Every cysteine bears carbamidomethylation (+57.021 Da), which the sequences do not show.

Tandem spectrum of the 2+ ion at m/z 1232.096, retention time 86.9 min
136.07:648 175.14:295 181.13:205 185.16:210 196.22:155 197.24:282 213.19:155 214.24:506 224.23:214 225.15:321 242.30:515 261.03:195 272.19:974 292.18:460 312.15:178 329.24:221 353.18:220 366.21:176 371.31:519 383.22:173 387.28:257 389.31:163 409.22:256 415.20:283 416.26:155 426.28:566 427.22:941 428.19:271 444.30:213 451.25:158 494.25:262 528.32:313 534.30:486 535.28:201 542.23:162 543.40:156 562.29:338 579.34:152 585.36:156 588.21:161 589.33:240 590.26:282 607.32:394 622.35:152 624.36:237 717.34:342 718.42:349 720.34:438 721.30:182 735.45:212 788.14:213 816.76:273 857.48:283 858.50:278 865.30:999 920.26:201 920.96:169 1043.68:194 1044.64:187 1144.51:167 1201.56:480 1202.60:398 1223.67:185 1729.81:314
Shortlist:
#1 QLSDYQPGPYIGTWHWYVPR [firm, 99%]
Modified residues: none; Share of listed intensity explained: 66%; Observed mass: 2462.177 Da; Order not fixed by the main ion series: Q1-L2, P9-I11
Fragment matches: 136.07 [imm. Y], 175.14 [y1], 214.24 [a2], 224.23 [b2-H2O], 225.15 [b2-NH3], 242.30 [b2], 272.19 [y2], 312.15 [b3-NH3], 329.24 [b3], 353.18 [y3-H2O], 371.31 [y3], 426.28 [b4-H2O], 427.22 [b4-NH3], 428.19 [b4-NH3 isotope], 444.30 [b4], 534.30 [y4], 535.28 [y4 isotope], 579.34 [a5], 589.33 [b5-H2O], 590.26 [b5-NH3], 607.32 [b5], 717.34 [b6-H2O], 718.42 [b6-NH3], 720.34 [y5], 721.30 [y5 isotope], 735.45 [b6], 788.14 [y12(2+)], 816.76 [y13(2+)], 857.48 [y6], 865.30 [y14(2+)], 1043.68 [y7], 1144.51 [y8], 1201.56 [y9], 1202.60 [y9 isotope]

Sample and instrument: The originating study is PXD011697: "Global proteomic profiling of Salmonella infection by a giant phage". Species of origin: Salmonella phage SPN3US. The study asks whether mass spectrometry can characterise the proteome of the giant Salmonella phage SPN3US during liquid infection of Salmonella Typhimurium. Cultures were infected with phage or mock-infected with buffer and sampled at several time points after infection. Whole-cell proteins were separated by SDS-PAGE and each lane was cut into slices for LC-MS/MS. Experimental condition: material: cells; medium: M9CA medium with glucose. The protease used was trypsin. Recorded on Orbitrap Fusion Lumos. Low-resolution MS/MS; allow 0.5 m/z on fragment masses.